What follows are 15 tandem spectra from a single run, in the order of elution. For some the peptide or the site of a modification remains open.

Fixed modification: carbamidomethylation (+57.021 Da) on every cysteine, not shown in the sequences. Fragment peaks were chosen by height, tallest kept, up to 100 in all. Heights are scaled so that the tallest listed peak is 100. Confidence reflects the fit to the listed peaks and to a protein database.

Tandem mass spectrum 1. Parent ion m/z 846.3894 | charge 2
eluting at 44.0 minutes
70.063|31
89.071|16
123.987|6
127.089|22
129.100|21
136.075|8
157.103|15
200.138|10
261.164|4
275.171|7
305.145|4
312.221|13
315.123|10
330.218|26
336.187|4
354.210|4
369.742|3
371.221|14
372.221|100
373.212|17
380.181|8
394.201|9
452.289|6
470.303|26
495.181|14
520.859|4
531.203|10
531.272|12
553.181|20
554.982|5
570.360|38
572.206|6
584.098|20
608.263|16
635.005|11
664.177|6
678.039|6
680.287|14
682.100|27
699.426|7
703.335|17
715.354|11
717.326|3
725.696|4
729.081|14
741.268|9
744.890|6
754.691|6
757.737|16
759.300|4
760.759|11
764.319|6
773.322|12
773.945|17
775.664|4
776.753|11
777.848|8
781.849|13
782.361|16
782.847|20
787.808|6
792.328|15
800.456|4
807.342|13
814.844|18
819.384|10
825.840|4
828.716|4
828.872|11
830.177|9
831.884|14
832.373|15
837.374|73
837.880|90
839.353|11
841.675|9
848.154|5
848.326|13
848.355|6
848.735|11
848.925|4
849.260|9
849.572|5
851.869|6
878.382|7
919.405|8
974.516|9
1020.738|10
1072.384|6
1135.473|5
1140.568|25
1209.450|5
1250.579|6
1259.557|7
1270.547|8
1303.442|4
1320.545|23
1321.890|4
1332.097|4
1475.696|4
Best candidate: not identified

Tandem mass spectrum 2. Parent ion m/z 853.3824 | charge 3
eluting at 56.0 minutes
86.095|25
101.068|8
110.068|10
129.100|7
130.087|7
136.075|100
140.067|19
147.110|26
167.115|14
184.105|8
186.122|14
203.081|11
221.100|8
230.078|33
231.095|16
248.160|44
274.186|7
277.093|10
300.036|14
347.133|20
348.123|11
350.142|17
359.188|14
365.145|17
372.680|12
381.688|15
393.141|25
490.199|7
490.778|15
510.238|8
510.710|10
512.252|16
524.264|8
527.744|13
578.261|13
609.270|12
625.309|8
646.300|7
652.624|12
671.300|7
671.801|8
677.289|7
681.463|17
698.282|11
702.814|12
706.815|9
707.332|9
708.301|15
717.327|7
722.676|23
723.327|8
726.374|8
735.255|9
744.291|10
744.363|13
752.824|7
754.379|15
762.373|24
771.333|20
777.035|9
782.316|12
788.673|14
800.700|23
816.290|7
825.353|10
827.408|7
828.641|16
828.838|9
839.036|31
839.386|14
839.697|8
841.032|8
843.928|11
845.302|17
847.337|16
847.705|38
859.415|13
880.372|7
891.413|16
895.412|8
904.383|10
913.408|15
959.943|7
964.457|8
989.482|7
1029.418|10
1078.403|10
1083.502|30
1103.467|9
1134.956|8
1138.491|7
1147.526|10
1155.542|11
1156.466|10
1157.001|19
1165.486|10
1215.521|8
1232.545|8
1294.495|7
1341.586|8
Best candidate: (+43.01)-DAYPDKGNLEAGETYEHTFETK 0.85; or something unlisted 0.15
Assigned peaks: 147.110 (y1 +K), 248.160 (y2 +T), 524.264 (y4 +FE), 625.309 (y5 +T), 762.373 (y6 +H), 381.688 (y6^2), 891.413 (y7 +E), 527.744 (y8^2 +Y), 1155.542 (y9 +T), 578.261 (y9^2), 1341.586 (y11 +GE), 671.300 (y11^2), 706.815 (y12^2 +A), 771.333 (y13^2 +E), 913.408 (y16^2 +GNL), 1083.502 (y19^2 +PDK), 800.700 (y21^3 +AY), 230.078 (b2 +(+43.01)-DA), 393.141 (b3 +Y), 490.199 (b4 +P), 904.383 (b8), 609.270 (b11^2 +LEA), 752.824 (b14^2 +GET), 129.100 (y1-H2O), 130.087 (y1-NH3), 359.188 (y3-H2O), 744.363 (y6-H2O), 372.680 (y6-H2O^2), 1138.491 (y9-NH3), 825.353 (b15-H2O^2), 365.145 (a3), 847.705 (prec-NH3^3), 186.122 (internal-KG), 231.095 (internal-ET), 86.095 (L/I immonium), 110.068 (H immonium), 136.075 (Y immonium), 671.801 (y11^2 iso1)

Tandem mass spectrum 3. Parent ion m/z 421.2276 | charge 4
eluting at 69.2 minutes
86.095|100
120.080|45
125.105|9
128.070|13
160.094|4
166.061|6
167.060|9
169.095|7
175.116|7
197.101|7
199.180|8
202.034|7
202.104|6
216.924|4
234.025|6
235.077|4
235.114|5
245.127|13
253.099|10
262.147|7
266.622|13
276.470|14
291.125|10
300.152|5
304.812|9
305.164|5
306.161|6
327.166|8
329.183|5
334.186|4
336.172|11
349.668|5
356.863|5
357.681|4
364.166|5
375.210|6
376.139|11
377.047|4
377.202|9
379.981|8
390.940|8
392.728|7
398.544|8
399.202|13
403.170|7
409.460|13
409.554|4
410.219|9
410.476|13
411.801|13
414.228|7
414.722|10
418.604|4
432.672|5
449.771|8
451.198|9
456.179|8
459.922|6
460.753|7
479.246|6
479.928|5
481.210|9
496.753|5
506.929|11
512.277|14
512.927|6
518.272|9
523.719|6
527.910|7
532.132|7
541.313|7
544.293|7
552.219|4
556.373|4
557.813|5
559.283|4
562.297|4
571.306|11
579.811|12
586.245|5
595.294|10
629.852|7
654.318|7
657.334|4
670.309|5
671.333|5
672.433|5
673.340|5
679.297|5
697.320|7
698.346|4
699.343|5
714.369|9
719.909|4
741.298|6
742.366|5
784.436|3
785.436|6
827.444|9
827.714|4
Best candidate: no reliable match

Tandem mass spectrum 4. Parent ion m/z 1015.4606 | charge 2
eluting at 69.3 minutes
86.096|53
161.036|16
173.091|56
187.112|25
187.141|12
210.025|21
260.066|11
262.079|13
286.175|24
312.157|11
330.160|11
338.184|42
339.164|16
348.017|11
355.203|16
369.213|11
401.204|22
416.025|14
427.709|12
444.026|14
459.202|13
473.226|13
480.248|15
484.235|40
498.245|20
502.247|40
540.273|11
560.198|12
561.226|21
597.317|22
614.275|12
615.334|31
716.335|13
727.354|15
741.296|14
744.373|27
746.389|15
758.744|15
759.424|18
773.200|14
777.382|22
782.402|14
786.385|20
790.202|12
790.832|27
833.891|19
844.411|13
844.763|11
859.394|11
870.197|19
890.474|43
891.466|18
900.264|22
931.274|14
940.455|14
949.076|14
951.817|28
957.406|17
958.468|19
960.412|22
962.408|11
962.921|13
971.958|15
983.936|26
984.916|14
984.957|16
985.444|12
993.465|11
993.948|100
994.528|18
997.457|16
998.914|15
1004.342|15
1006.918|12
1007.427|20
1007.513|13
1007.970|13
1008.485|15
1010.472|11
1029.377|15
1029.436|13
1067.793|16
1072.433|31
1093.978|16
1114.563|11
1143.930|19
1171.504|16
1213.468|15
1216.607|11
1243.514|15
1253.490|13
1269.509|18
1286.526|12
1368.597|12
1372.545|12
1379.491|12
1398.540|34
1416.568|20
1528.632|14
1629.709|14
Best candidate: TALDTLEDVDDDSK(+43.01)MYR 0.90
Assigned peaks: 338.184 (y2 +YR), 727.354 (y5 +SK(+43.01)M), 957.406 (y7 +DD), 1072.433 (y8 +D), 1171.504 (y9 +V), 1286.526 (y10 +D), 1528.632 (y12 +LE), 1629.709 (y13 +T), 173.091 (b2 +TA), 286.175 (b3 +L), 401.204 (b4 +D), 502.247 (b5 +T), 615.334 (b6 +L), 744.373 (b7 +E), 859.394 (b8 +D), 958.468 (b9 +V), 1269.509 (y10-NH3), 1398.540 (y11-NH3), 484.235 (b5-H2O), 597.317 (b6-H2O), 940.455 (b9-H2O), 86.096 (L/I immonium)

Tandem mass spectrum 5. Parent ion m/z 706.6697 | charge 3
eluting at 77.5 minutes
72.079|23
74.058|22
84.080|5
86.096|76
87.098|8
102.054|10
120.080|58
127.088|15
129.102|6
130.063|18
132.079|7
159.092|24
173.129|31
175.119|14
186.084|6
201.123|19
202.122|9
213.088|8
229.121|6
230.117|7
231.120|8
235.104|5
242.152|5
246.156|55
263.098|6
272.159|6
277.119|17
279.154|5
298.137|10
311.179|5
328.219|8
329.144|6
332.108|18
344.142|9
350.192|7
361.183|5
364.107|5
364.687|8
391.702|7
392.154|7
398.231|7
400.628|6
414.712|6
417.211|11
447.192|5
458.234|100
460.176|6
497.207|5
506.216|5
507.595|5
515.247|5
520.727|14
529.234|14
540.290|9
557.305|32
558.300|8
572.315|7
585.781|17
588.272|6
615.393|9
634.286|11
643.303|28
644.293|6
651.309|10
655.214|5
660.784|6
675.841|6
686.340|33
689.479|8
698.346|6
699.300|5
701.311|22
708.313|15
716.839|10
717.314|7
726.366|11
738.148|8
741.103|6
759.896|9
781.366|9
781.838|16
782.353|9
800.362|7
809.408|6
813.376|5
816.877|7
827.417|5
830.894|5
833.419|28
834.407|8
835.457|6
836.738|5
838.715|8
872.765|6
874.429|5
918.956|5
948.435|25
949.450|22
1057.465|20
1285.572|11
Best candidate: K(+43.01)RPDWTDDLDFEVPDAR 0.70; or (+43.01)-KRPDWTDDLDFEVPDAR 0.15; or something unlisted 0.15
The peaks do not settle the modification site.
Assigned peaks for the leading candidate: 175.119 (y1 +R), 246.156 (y2 +A), 361.183 (y3 +D), 458.234 (y4 +P), 557.305 (y5 +V), 279.154 (y5^2), 686.340 (y6 +E), 833.419 (y7 +F), 417.211 (y7^2), 948.435 (y8 +D), 540.290 (b4), 726.366 (b5 +W), 827.417 (b6 +T), 1057.465 (b8 +DD), 529.234 (b8^2), 585.781 (b9^2 +L), 1285.572 (b10 +D), 643.303 (b10^2), 716.839 (b11^2 +F), 830.894 (b13^2 +EV), 311.179 (b2-NH3), 809.408 (b6-H2O), 520.727 (b8-NH3^2), 634.286 (b10-H2O^2), 708.313 (b11-NH3^2), 213.088 (internal-PD), 277.119 (internal-FE), 332.108 (internal-TDD), 344.142 (internal-DDL), 72.079 (V immonium), 86.096 (L/I immonium), 102.054 (E immonium), 120.080 (F immonium), 159.092 (W immonium), 87.098 (L/I immonium iso1)

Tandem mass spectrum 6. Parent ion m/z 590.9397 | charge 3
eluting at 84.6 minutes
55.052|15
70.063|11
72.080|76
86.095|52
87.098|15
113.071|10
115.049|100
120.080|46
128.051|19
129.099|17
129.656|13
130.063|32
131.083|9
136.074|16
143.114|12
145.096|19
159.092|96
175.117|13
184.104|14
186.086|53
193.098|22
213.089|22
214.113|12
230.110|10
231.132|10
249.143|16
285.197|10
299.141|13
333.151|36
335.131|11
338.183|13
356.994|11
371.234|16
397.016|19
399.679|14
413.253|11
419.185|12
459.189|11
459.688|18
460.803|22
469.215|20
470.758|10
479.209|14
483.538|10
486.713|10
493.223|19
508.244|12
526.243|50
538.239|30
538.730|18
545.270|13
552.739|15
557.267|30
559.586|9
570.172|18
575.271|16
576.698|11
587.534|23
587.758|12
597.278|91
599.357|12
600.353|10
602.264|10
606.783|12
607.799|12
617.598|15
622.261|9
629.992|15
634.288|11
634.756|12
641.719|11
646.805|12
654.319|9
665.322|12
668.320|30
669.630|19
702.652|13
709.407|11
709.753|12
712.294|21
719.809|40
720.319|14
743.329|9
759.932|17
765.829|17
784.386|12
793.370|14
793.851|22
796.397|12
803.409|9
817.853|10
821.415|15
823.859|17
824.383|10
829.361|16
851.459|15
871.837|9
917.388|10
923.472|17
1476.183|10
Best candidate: (+43.01)-AAFFHQGDWAAGMYR 0.90
Assigned peaks: 175.117 (y1 +R), 338.183 (y2 +Y), 469.215 (y3 +M), 526.243 (y4 +G), 597.278 (y5 +A), 299.141 (y5^2), 668.320 (y6 +A), 719.809 (y12^2), 793.370 (y13^2 +F), 115.049 (b1 +(+43.01)-A), 186.086 (b2 +A), 333.151 (b3 +F), 917.388 (b8), 459.189 (b8^2), 587.758 (b10^2 +WA), 419.185 (y7-NH3^2), 120.080 (F immonium), 136.074 (Y immonium), 159.092 (W immonium)

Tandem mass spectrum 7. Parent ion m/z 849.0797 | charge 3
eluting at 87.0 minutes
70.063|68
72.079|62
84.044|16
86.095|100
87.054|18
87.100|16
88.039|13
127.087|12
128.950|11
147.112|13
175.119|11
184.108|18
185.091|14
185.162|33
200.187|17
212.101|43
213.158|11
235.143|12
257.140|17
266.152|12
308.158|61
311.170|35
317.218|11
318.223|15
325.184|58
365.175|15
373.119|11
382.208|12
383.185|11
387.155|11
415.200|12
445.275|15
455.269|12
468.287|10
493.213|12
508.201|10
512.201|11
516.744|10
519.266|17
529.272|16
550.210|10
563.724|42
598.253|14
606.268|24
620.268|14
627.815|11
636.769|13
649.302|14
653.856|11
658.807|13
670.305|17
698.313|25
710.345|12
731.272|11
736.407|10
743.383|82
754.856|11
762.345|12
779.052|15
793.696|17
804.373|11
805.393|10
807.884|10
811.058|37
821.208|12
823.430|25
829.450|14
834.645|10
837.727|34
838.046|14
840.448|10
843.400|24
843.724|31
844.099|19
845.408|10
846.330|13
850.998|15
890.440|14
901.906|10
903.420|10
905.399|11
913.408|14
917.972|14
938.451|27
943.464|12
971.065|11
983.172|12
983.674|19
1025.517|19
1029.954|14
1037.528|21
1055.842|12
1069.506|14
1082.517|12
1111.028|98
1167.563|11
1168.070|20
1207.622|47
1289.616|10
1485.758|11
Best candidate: NPIGDYSNDQLVGLVDSQYQGLK and a sodium ion in place of a proton (+21.982 Da), position not fixed by the fragments 0.90
Assigned peaks: 147.112 (y1 +K), 317.218 (y3 +GL), 445.275 (y4 +Q), 736.407 (y6 +QY), 823.430 (y7 +S), 938.451 (y8 +D), 1037.528 (y9 +V), 519.266 (y9^2), 1207.622 (y11 +GL), 653.856 (y12^2 +V), 943.464 (y17^2), 1082.517 (y19^2 +DY), 1111.028 (y20^2 +G), 1167.563 (y21^2 +I), 811.058 (y22^3 +P), 212.101 (b2 +NP), 325.184 (b3 +I), 382.208 (b4 +G), 308.158 (b3-NH3), 365.175 (b4-NH3), 87.054 (a1), 184.108 (a2), 843.400 (prec-NH3^3), 213.158 (internal-LV), 70.063 (P immonium), 72.079 (V immonium), 84.044 (Q-NH3 immonium), 86.095 (L/I immonium), 88.039 (D immonium), 87.100 (L/I immonium iso1), 1168.070 (y21^2 iso1)

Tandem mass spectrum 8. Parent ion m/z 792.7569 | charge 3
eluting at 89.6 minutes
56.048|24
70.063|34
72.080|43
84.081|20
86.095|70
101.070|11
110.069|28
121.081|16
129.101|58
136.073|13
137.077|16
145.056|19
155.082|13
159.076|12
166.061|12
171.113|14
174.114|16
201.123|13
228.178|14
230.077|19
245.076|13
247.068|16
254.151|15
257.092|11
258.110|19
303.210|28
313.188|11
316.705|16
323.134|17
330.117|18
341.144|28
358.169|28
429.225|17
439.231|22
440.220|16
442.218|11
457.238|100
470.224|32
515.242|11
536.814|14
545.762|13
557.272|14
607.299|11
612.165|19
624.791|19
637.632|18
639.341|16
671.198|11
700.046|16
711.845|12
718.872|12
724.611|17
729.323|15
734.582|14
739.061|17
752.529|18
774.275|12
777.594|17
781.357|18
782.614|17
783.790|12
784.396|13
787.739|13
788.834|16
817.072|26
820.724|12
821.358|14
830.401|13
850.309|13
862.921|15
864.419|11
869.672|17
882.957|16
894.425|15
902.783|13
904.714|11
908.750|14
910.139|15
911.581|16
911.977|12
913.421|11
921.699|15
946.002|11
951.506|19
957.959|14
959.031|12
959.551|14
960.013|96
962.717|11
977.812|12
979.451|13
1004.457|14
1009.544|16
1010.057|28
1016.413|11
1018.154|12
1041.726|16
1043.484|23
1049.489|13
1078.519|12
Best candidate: NDKVPGSLDYVDLSLELVDKR isolated at M+1 0.65; or something unlisted 0.35
Assigned peaks: 303.210 (y2 +KR), 959.551 (y8), 536.814 (y9^2 +L), 882.957 (y15^2), 960.013 (y17^2 +PG), 1009.544 (y18^2 +V), 230.077 (b2 +ND), 358.169 (b3 +K), 457.238 (b4 +V), 951.506 (y17-NH3^2), 341.144 (b3-NH3), 439.231 (b4-H2O), 440.220 (b4-NH3), 864.419 (b16-H2O^2), 254.151 (internal-VPG), 470.224 (internal-PGSLD), 70.063 (P immonium), 72.080 (V immonium), 84.081 (K-NH3 immonium), 86.095 (L/I immonium)

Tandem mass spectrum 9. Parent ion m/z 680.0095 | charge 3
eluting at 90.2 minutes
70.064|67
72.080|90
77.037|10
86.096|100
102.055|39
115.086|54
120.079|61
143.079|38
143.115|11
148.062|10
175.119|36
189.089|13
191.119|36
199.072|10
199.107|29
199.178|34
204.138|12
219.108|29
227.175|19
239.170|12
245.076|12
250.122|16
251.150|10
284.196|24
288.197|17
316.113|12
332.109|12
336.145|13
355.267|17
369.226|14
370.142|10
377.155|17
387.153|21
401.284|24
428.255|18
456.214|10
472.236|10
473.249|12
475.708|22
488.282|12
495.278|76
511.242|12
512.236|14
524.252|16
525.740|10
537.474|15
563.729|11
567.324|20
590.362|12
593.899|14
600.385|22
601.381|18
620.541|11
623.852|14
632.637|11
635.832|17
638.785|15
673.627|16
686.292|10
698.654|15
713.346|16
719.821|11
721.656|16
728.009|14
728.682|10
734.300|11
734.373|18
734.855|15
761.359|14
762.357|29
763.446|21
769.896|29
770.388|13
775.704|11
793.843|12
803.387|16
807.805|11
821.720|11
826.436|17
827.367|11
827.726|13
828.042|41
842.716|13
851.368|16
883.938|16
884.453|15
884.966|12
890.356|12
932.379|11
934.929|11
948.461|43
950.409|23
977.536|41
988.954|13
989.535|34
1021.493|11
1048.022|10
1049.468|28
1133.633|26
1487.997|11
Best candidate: AAEDLADIEVPEYAQIIR with a sodium ion in place of a proton (+21.982 Da) (unlocalised) 0.90
Assigned peaks: 175.119 (y1 +R), 401.284 (y3 +II), 600.385 (y5 +AQ), 763.446 (y6 +Y), 989.535 (y8 +PE), 495.278 (y8^2), 734.373 (y12^2), 769.896 (y13^2 +A), 826.436 (y14^2 +L), 883.938 (y15^2 +D), 948.461 (y16^2 +E), 143.079 (b2 +AA), 387.153 (b4 +ED), 686.292 (b7 +LAD), 950.409 (b9 +IE(+21.98)), 1049.468 (b10 +V), 932.379 (b9-H2O), 115.086 (a2), 316.113 (internal-AED), 70.064 (P immonium), 72.080 (V immonium), 86.096 (L/I immonium), 102.055 (E immonium)

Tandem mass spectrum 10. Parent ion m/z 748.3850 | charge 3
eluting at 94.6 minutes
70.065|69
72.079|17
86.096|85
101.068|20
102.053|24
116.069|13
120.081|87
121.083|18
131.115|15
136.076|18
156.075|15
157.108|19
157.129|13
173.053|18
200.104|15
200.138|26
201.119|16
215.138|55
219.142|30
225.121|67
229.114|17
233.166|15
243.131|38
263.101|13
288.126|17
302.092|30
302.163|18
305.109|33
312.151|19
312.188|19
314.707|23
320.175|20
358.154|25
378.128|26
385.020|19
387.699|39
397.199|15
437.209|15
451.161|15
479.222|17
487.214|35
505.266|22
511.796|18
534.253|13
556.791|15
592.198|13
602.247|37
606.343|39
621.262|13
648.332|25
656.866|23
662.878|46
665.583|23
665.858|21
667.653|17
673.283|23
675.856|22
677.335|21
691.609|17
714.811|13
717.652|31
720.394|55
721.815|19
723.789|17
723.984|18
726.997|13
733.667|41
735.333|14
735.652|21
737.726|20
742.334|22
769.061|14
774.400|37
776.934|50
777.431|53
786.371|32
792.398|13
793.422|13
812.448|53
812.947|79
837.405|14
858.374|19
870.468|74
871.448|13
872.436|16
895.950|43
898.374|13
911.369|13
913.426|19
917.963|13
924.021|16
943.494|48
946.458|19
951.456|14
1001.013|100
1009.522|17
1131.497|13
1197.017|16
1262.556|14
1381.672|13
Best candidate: ELDFDALDLRPLAPGATICR 0.90
Assigned peaks: 677.335 (y6), 774.400 (y7 +P), 387.699 (y7^2), 606.343 (y11^2), 662.878 (y12^2 +L), 720.394 (y13^2 +D), 776.934 (y14^2 +L), 812.448 (y15^2 +A), 943.494 (y17^2 +FD), 1001.013 (y18^2 +D), 243.131 (b2 +EL), 358.154 (b3 +D), 157.108 (y1-H2O), 225.121 (b2-H2O), 487.214 (b4-H2O), 602.247 (b5-H2O), 673.283 (b6-H2O), 786.371 (b7-H2O), 215.138 (a2), 378.128 (internal-DFD), 70.065 (P immonium), 86.096 (L/I immonium), 120.081 (F immonium), 121.083 (F immonium iso1), 777.431 (y14^2 iso1), 812.947 (y15^2 iso1)

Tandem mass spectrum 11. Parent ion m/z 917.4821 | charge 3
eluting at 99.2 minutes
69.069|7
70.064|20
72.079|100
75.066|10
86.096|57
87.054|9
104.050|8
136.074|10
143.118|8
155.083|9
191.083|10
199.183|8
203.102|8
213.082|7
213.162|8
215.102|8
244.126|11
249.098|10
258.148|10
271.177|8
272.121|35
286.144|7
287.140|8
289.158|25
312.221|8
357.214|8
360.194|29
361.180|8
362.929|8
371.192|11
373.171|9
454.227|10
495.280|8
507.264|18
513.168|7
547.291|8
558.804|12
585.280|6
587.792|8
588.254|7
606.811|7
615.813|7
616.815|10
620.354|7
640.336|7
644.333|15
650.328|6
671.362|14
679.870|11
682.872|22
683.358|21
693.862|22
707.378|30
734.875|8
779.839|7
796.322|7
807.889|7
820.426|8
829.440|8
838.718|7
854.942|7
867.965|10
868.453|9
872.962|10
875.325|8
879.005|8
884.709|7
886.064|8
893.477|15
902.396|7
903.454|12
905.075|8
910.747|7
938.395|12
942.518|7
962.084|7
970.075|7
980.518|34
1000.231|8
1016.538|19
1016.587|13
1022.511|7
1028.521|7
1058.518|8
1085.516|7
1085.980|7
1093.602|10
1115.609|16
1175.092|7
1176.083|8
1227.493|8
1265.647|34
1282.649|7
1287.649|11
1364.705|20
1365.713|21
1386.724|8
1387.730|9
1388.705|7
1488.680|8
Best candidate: VLDKFDQGIVDGVVN(+0.98)GISSVSLFAGGR 0.95
Assigned peaks: 289.158 (y3 +GGR), 360.194 (y4 +A), 507.264 (y5 +F), 620.354 (y6 +L), 707.378 (y7 +S), 893.477 (y9 +SV), 980.518 (y10 +S), 1093.602 (y11 +I), 1265.647 (y13 +N(+0.98)G), 1364.705 (y14 +V), 682.872 (y14^2), 867.965 (y18^2), 213.162 (b2 +VL), 903.454 (b8), 1016.538 (b9 +I), 1115.609 (b10 +V), 615.813 (b11^2 +D), 1287.649 (b12 +G), 644.333 (b12^2), 1386.724 (b13 +V), 693.862 (b13^2), 829.440 (b16^2 +VN(+0.98)G), 606.811 (b11-H2O^2), 734.875 (b14-NH3^2), 820.426 (b16-H2O^2), 215.102 (internal-VD), 244.126 (internal-DK), 272.121 (internal-VDG), 357.214 (internal-LDK), 371.192 (internal-VDGV), 373.171 (internal-N(+0.98)GIS), 72.079 (V immonium), 86.096 (L/I immonium), 1365.713 (y14 iso1), 1387.730 (b13 iso1)

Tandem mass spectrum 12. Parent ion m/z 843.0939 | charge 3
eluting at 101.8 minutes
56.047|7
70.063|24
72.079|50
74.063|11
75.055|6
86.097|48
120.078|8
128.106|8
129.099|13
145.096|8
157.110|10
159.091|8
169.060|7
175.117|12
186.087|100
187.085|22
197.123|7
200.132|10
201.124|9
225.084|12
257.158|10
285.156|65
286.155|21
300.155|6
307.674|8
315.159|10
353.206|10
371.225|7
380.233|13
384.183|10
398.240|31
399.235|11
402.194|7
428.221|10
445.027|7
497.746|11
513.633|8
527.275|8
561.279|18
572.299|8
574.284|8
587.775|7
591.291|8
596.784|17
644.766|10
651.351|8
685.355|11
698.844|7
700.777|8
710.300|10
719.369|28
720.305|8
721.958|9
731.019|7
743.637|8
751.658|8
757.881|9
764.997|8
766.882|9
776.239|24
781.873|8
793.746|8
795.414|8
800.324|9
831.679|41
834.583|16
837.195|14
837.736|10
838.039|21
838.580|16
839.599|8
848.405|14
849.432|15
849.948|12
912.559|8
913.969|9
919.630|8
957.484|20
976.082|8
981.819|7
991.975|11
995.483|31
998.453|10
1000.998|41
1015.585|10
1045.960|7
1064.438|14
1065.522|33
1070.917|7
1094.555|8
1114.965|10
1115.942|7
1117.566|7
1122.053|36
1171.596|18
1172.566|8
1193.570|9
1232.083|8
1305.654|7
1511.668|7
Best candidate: GQVLESSEGIVAIQVFEGTTGIDR plus a sodium ion in place of a proton (+21.982 Da), site not determined 0.90
Assigned peaks: 175.117 (y1 +R), 719.369 (y7), 848.405 (y8 +E), 995.483 (y9 +F), 1094.555 (y10 +V), 913.969 (y17^2), 957.484 (y18^2 +S), 1000.998 (y19^2 +S), 1065.522 (y20^2 +E), 1122.053 (y21^2 +L), 1171.596 (y22^2 +V), 186.087 (b2 +GQ), 285.156 (b3 +V), 398.240 (b4 +L), 527.275 (b5 +E), 1305.654 (b13), 157.110 (y1-H2O), 991.975 (y19-H2O^2), 169.060 (b2-NH3), 380.233 (b4-H2O), 257.158 (a3), 72.079 (V immonium), 86.097 (L/I immonium)

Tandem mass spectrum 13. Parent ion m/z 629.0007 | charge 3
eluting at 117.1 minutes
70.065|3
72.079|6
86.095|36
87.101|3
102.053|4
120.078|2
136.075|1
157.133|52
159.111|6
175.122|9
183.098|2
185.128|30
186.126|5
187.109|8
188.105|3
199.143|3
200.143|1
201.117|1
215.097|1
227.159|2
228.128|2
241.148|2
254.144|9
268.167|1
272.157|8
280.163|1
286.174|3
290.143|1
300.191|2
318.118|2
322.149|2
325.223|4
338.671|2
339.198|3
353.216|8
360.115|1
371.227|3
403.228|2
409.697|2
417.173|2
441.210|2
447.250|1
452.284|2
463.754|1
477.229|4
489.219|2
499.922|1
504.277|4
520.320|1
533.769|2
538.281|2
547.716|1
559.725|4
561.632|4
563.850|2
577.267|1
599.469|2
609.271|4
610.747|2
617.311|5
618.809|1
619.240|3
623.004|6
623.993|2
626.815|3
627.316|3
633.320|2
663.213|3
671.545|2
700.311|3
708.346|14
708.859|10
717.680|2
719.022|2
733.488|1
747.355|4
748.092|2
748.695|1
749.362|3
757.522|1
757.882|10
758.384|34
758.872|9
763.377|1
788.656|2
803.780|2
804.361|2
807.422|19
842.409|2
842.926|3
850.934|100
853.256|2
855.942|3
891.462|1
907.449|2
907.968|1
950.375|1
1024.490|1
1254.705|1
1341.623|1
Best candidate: no peptide assigned

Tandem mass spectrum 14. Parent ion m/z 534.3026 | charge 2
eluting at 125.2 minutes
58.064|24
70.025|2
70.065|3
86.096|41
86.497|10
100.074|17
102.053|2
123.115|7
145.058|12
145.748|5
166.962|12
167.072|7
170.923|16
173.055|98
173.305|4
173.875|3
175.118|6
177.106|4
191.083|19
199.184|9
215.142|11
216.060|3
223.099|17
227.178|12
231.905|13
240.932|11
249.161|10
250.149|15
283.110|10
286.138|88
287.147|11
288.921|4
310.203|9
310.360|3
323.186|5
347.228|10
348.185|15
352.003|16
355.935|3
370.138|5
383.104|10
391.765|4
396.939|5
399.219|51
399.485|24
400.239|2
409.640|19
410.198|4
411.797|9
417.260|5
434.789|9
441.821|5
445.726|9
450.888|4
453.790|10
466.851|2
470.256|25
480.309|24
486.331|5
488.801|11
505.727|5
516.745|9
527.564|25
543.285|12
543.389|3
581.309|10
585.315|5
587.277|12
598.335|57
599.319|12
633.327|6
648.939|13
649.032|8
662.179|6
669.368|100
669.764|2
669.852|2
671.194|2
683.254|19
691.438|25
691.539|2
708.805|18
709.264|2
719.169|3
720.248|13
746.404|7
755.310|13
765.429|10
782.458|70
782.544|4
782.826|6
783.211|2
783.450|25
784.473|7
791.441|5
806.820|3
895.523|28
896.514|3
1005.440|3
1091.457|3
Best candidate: (+43.01)-ELLAYLFR 0.90
Assigned peaks: 175.118 (y1 +R), 598.335 (y4 +YLF), 669.368 (y5 +A), 782.458 (y6 +L), 895.523 (y7 +L), 173.055 (b1 +(+43.01)-E), 286.138 (b2 +L), 399.219 (b3 +L), 470.256 (b4 +A), 633.327 (b5 +Y), 746.404 (b6 +L), 417.260 (y3-H2O), 581.309 (y4-NH3), 765.429 (y6-NH3), 145.058 (a1), 86.096 (L/I immonium)

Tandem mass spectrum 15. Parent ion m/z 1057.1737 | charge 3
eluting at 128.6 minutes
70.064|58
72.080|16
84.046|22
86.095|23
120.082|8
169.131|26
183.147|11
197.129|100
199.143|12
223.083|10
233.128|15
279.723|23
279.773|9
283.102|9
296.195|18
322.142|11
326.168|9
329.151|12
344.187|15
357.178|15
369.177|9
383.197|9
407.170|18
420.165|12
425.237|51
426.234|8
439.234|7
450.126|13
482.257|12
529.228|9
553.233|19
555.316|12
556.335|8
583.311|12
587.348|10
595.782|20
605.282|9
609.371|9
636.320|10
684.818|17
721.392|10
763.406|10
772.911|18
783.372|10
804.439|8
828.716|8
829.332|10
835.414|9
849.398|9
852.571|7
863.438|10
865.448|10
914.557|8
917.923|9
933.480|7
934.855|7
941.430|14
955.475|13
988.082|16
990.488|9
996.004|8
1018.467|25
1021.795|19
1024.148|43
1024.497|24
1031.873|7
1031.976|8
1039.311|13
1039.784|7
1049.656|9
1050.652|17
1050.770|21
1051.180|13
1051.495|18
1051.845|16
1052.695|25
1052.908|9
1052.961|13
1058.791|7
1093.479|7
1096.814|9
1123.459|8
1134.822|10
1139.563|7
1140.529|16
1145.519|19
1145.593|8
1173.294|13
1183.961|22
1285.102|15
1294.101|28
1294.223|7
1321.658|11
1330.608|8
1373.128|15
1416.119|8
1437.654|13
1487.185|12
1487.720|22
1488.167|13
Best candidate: VPVEGTPTVLDLFATWCAPCVAQMESLR plus a sodium ion in place of a proton (+21.982 Da), site not determined 0.40; or something unlisted 0.60
Assigned peaks: 933.480 (y8), 595.782 (y10^2 +PC), 1145.519 (y19^2), 1294.101 (y22^2 +PTV), 1373.128 (y24^2 +GT), 1437.654 (y25^2 +E), 1487.185 (y26^2 +V), 1024.148 (y27^3 +P), 197.129 (b2 +VP), 296.195 (b3 +V), 425.237 (b4 +E), 482.257 (b5 +G), 583.311 (b6 +T), 1285.102 (y22-H2O^2), 169.131 (a2), 1051.495 (prec-NH3^3), 326.168 (internal-PVE), 357.178 (internal-GTPT), 70.064 (P immonium), 72.080 (V immonium), 86.095 (L/I immonium), 120.082 (F immonium)

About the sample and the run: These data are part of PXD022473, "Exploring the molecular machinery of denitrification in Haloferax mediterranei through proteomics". Species of origin: Haloferax mediterranei ATCC 33500. The proteins underwent trypsin digestion. Fragmentation was carried out by CID.